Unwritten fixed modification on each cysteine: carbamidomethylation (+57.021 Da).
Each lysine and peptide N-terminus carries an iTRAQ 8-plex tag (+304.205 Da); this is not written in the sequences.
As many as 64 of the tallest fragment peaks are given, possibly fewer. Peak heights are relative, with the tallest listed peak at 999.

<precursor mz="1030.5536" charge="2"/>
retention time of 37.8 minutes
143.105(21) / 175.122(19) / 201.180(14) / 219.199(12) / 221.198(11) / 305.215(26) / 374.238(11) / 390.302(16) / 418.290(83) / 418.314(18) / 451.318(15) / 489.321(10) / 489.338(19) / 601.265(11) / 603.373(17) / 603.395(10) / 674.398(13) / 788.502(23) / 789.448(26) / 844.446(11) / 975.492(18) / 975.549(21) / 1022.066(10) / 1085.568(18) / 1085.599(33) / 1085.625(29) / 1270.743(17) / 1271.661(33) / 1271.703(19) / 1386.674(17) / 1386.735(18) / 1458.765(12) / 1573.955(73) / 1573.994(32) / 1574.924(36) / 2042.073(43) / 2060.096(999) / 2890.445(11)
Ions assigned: 175.122 [y1]; 305.215 [whole tag]; 390.302 [a1]; 418.290 [b1]; 489.338 [b2]; 601.265 [y5-NH3]; 603.373 [b3]; 789.448 [b5]; 844.446 [y7]; 975.492 [b7]; 1085.599 [y9]; 1271.661 [y11]; 1386.674 [y12]; 2060.096 [prec]
Plausible peptides:
#1 IANADADLQLLNEAER, probability 99%
Modified residues: only the fixed ones
Chemical formula: C80[13C]7H146N25[15N]O31
Monoisotopic mass: 2059.0853 Da
Precursor error: +3.6 ppm
Intensity explained: 73%
Bonds covered: 8 of 15
Measured neutral mass: 2059.093 Da
Order not fixed by the main ion series: A6-D7, L8-Q9, L10-E15

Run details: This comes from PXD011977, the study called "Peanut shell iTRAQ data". Taxon: Arachis hypogaea. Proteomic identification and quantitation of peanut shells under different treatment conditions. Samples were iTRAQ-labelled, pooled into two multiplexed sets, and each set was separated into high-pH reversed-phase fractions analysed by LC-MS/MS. The sample: run type: fraction series; material: shell; extract: high-pH reversed-phase peptide fraction; itraq channels: mixed treatment conditions. Digestion enzyme: trypsin. For these measurements the instrument was TripleTOF 5600.